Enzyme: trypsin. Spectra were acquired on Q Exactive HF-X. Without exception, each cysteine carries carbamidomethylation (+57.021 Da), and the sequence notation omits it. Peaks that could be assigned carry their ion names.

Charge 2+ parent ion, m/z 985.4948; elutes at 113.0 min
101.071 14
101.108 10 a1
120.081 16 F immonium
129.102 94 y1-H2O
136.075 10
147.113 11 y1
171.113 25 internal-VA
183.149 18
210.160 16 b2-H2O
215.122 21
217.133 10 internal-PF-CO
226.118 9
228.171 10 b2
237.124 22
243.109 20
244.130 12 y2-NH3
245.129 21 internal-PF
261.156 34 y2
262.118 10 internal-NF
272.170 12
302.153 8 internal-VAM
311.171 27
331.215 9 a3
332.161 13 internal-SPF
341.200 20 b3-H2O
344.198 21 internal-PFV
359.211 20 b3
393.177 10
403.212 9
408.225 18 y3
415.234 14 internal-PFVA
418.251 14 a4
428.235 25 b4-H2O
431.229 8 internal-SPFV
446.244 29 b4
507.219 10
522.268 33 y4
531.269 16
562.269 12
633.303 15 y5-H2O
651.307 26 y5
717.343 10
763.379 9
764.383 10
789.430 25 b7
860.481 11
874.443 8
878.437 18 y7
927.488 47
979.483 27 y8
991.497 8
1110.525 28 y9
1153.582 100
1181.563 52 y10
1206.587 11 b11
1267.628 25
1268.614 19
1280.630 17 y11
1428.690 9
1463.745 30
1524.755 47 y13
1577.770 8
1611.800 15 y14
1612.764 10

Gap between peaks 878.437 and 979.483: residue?
That is a gap of 101.046, so it matches threonine (T) (residue mass 101.048).

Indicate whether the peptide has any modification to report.
None to report.

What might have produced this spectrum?
  KVMSPFVAMTNIENFNK | 99%

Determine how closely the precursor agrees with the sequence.
Since the calculated m/z is 985.4973, the error works out to -2.6 ppm.

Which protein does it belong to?
Calponin-homology (CH) domain-containing protein (DPMN_010357, A0A9D4S1G5, Dreissena polymorpha), residues 90 to 106.

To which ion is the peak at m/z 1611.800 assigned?
m/z: 1611.800 | Ion: y14 | Description: the last 14 residues (SPFVAMTNIENFNK), charge 1+

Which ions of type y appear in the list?
y1, y2, y3, y4, y5, y7, y8, y9, y10, y11, y13 and y14.